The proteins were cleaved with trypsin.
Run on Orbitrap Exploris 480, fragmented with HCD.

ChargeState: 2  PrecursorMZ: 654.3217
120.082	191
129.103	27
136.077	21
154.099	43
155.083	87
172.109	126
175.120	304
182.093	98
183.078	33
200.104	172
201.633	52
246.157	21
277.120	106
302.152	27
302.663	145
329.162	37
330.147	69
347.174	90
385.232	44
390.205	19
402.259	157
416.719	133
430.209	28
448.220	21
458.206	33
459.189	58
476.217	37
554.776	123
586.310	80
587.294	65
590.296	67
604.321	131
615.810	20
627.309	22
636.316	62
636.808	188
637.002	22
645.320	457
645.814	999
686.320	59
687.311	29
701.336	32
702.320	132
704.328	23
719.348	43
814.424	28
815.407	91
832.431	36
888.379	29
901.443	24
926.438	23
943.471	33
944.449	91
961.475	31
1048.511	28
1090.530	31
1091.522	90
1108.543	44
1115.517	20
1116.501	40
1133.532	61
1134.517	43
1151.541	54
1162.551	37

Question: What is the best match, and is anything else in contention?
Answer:
1. QAFELDSDARR 0.99

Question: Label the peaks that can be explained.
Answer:
precursor-NH3++	645.814
precursor-H2O++	645.320
y1	175.120
imm. F	120.082
b2	200.104
y3	402.259
y5++	302.663
y7++	416.719
y6-NH3	702.320
y5	604.321
a2	172.109
y9++	554.776
internal FE	277.120
b2-H2O	182.093
y8-NH3	944.449
y7-NH3	815.407
y9-NH3	1091.522
b3	347.174
y5-H2O	586.310
b3-NH3	330.147
y10++	590.296
y5-NH3	587.294
b10	1133.532
b6-H2O	686.320
b4-NH3	459.189
y3-NH3	385.232
y9	1108.543
y6	719.348
b10-NH3	1116.501
b4	476.217
y10-NH3	1162.551
b3-H2O	329.162
y7	832.431
y8-H2O	943.471
b4-H2O	458.206
b2-NH3	183.078
y6-H2O	701.336
y8	961.475
y9-H2O	1090.530
b8-H2O	888.379
internal SDAR	430.209
y7-H2O	814.424
b6	704.328
a4	448.220
b10-H2O	1115.517
internal FEL	390.205

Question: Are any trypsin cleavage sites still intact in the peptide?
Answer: 1, C-terminal to R10.

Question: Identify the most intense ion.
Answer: m/z 645.814 is precursor-NH3++: the whole peptide after loss of ammonia.